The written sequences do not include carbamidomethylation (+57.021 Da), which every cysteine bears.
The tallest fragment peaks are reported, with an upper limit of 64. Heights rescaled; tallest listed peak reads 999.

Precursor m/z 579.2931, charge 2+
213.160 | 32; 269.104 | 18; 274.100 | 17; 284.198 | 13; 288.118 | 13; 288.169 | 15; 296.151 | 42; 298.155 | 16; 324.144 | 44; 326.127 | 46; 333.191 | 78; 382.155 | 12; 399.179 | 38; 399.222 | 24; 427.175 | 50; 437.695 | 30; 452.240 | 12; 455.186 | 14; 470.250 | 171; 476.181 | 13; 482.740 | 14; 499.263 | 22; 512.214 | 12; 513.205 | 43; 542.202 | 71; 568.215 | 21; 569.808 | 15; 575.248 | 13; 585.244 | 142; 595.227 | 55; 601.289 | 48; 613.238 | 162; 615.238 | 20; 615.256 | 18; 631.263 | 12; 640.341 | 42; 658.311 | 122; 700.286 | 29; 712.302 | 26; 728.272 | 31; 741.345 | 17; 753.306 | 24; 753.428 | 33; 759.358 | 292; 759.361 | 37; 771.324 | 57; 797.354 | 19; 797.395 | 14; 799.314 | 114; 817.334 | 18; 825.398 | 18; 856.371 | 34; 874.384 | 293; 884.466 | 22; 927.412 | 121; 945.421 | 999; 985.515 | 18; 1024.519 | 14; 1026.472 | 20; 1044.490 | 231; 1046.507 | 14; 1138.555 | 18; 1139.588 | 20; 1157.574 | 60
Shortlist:
  LVADTGMHWK | very strong
Molecular formula: C52H80N14O14S
Precursor mass error: +1.5 ppm
Bond coverage: 8 of 9
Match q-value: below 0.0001
Source protein: Conserved hypothetical cytosolic protein (CCNA_01109, A0A0H3C8N6)
Location: 483-492
Protein's organism: Caulobacter vibrioides
Stretches of unproven order: W9-K10
Assignments:
213.160 | 32 b_2; 269.104 | 18 int MH; 274.100 | 17 int DTG; 284.198 | 13 b_3; 288.118 | 13 int ADT; 288.169 | 15 none; 296.151 | 42 int HW-CO; 298.155 | 16 none; 324.144 | 44 int HW; 326.127 | 46 int GMH; 333.191 | 78 y_2; 382.155 | 12 none; 399.179 | 38 none; 399.222 | 24 b_4; 427.175 | 50 int TGMH; 437.695 | 30 y_7++; 452.240 | 12 y_3-H2O; 455.186 | 14 int MHW; 470.250 | 171 y_3; 476.181 | 13 none; 482.740 | 14 none; 499.263 | 22 none; 512.214 | 12 none; 513.205 | 43 none; 542.202 | 71 none; 568.215 | 21 none; 569.808 | 15 none; 575.248 | 13 none; 585.244 | 142 none; 595.227 | 55 none; 601.289 | 48 y_4; 613.238 | 162 none; 615.238 | 20 none; 615.256 | 18 none; 631.263 | 12 none; 640.341 | 42 none; 658.311 | 122 y_5; 700.286 | 29 none; 712.302 | 26 none; 728.272 | 31 none; 741.345 | 17 y_6-H2O; 753.306 | 24 none; 753.428 | 33 none; 759.358 | 292 none; 759.361 | 37 y_6; 771.324 | 57 none; 797.354 | 19 none; 797.395 | 14 none; 799.314 | 114 none; 817.334 | 18 none; 825.398 | 18 none; 856.371 | 34 y_7-H2O; 874.384 | 293 y_7; 884.466 | 22 none; 927.412 | 121 y_8-H2O; 945.421 | 999 y_8; 985.515 | 18 none; 1024.519 | 14 none; 1026.472 | 20 y_9-H2O; 1044.490 | 231 y_9; 1046.507 | 14 none; 1138.555 | 18 none; 1139.588 | 20 none; 1157.574 | 60 precursor
Likely also present: LGTMLADHGLK (2+), giving y_6 640.341, y_7 753.428, y_8 884.466, y_9 985.515

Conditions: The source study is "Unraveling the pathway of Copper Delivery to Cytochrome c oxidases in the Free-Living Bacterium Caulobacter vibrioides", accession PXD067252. This sample is of Caulobacter vibrioides NA1000 origin. Sample conditions: strain: NA1000; material: whole cells. Cleaved with trypsin. What were the spectra measured on? timsTOF Pro.